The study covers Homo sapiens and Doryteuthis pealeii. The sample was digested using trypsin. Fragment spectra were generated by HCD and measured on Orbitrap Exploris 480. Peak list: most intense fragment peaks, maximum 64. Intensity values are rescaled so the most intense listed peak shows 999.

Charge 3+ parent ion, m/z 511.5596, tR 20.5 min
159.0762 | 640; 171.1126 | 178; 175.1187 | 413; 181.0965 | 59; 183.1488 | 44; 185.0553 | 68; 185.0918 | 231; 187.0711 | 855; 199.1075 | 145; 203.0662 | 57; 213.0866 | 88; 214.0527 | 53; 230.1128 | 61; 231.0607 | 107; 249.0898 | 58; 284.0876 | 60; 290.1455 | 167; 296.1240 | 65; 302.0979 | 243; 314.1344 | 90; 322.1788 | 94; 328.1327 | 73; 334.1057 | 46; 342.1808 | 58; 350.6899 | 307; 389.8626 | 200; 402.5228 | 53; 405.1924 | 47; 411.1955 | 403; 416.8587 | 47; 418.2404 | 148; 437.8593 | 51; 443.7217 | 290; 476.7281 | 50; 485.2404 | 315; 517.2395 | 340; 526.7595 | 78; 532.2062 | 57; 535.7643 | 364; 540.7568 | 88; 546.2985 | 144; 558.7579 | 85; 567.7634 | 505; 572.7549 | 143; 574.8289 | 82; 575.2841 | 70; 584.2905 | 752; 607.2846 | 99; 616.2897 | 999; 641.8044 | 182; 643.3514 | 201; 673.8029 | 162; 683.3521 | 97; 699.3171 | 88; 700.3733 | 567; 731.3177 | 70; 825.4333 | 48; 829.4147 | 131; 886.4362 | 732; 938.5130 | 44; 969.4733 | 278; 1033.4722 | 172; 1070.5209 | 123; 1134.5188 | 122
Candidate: ADDPTM(ox)GEGPQKDR
Match probability: 99%
Modified residues: oxidation on M6
Elemental formula: C60H97N19O26S
Bond coverage: 13 of 13
Source protein: Sec1-like protein (O62547)
Protein positions: 211-224
Peak annotations: 175.1187 (y1), 290.1455 (y2), 418.2404 (y3), 546.2985 (y4), 643.3514 (y5), 322.1788 (y5²⁺), 700.3733 (y6), 350.6899 (y6²⁺), 829.4147 (y7), 886.4362 (y8), 443.7217 (y8²⁺), 1033.4722 (y9), 517.2395 (y9²⁺), 1134.5188 (y10), 567.7634 (y10²⁺), 616.2897 (y11²⁺), 411.1955 (y11³⁺), 673.8029 (y12²⁺), 731.3177 (y13²⁺), 187.0711 (b2), 302.0979 (b3), 683.3521 (y6-NH3), 342.1808 (y6-NH3²⁺), 969.4733 (y9-CH4SO), 485.2404 (y9-CH4SO²⁺), 1070.5209 (y10-CH4SO), 535.7643 (y10-CH4SO²⁺), 558.7579 (y10-H2O²⁺), 584.2905 (y11-CH4SO²⁺), 607.2846 (y11-H2O²⁺), 641.8044 (y12-CH4SO²⁺), 699.3171 (y13-CH4SO²⁺), 284.0876 (b3-H2O), 159.0762 (a2), 171.1126 (internal PT-CO), 181.0965 (internal PT-H2O), 185.0918 (internal DP-CO), 199.1075 (internal PT), 203.0662 (internal DD-CO), 213.0866 (internal DP), 231.0607 (internal DD), 249.0898 (internal TM(ox)), 296.1240 (internal DPT-H2O), 314.1344 (internal DPT), 334.1057 (internal M(ox)GE), 532.2062 (internal PTM(ox)GE)